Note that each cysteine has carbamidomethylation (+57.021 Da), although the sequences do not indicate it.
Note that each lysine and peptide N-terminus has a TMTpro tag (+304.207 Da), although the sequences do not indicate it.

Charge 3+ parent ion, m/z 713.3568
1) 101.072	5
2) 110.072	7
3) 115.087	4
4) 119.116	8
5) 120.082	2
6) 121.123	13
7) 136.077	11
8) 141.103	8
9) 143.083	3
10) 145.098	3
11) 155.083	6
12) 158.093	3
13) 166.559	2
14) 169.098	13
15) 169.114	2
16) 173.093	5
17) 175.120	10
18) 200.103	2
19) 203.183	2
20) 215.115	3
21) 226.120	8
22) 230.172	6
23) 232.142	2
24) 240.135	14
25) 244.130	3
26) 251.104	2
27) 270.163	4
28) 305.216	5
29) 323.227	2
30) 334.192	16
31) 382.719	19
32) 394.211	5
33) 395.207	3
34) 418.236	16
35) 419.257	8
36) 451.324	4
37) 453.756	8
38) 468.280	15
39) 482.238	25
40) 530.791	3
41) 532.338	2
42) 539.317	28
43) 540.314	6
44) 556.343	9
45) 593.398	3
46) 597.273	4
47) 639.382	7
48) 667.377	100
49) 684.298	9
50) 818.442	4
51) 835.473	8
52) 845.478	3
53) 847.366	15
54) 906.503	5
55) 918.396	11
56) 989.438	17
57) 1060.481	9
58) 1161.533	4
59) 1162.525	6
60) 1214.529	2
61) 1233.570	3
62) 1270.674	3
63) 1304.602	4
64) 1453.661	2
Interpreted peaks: 175.120 y1, 232.142 y2, 395.207 y3, 482.238 y4, 597.273 y5, 684.298 y6, 847.366 y7, 918.396 y8, 989.438 y9, 1060.481 y10, 1161.533 y11, 468.280 b1, 539.317 b2, 667.377 b3, 835.473 b5, 906.503 b6, 158.093 y1-NH3, 215.115 y2-NH3, 1453.661 y15-H2O, 818.442 b5-NH3, 639.382 a3, 115.087 int(AA-CO), 141.103 int(PA-CO), 143.083 int(AA), 145.098 int(AT-CO), 155.083 int(AT-H2O), 169.098 int(PA), 173.093 int(AT), 200.103 int(AQ), 226.120 int(QP), 240.135 int(PAA), 244.130 int(AAT), 251.104 int(YS), 101.072 Imm-Q, 136.077 Imm-Y, 305.216 tag ion
Candidates:
1) YAQPAAATAAAYSDSYGR 99%
Modifications: only the fixed ones
Elemental formula: C88[13C]7H141N23[15N]2O31
Bonds covered: 16 of 17
Protein's organism: Mus musculus
Residues whose order the peaks leave open: P4-A5

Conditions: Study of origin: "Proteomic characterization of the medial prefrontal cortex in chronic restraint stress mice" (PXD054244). The biological material was derived from Mus musculus. Experimental condition: material: medial prefrontal cortex. Digestion of the proteins employed trypsin. Run on Orbitrap Fusion Lumos.